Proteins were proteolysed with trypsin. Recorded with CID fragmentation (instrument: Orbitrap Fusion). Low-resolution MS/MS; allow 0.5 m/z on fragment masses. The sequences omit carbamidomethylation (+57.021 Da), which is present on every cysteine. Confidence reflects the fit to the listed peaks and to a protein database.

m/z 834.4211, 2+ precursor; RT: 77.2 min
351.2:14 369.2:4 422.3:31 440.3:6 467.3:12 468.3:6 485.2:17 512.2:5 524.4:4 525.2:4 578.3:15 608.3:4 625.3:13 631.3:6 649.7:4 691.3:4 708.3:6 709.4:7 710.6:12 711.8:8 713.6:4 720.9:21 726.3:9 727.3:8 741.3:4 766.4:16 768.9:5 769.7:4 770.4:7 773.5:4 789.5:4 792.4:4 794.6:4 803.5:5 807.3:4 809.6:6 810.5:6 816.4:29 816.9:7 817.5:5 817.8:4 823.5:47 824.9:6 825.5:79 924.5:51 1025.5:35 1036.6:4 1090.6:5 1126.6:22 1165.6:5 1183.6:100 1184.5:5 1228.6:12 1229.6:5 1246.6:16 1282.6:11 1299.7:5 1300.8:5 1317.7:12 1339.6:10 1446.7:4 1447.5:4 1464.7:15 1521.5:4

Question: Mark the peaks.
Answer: 351.2 y3 +FGK, 422.3 y4 +A, 578.3 y6 +GV, 709.4 y7 +M, 766.4 y8 +G, 823.5 y9 +G, 924.5 y10 +T, 1025.5 y11 +T, 1126.6 y12 +T, 1183.6 y13 +G, 1282.6 y14 +V, 1339.6 y15 +G, 720.9 y16 2+ +T, 485.2 b5, 1090.6 b12, 1246.6 b14 +GV, 1317.7 b15 +A, 1464.7 b16 +F, 691.3 y7-H2O, 1165.6 y13-H2O, 768.9 y17-H2O 2+, 369.2 b4-NH3, 467.3 b5-H2O, 524.4 b6-H2O, 525.2 b6-NH3, 625.3 b7-H2O, 726.3 b8-H2O, 1228.6 b14-H2O, 1299.7 b15-H2O, 1446.7 b16-H2O, 825.5 precursor-H2O 2+, 1184.5 y13 M+1

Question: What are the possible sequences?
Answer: LNTGVGTTTGGMGVAFGK, 0.99